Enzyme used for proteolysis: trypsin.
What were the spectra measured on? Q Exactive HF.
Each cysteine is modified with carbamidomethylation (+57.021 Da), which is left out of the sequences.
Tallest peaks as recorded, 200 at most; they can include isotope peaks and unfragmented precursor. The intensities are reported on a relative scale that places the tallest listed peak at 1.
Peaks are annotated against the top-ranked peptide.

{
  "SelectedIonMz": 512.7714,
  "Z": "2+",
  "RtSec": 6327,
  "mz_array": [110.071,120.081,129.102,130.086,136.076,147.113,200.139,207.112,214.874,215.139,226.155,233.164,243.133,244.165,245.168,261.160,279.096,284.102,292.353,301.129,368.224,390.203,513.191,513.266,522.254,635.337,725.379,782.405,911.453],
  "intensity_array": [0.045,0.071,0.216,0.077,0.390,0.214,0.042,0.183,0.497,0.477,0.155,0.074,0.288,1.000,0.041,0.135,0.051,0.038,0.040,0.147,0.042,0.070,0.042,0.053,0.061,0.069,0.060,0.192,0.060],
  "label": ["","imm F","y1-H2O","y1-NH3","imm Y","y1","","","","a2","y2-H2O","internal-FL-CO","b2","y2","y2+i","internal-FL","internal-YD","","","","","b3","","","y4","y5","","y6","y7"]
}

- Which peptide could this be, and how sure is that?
  LEFLYDPK (0.99)

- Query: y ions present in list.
  y1, y2, y4, y5, y6 and y7.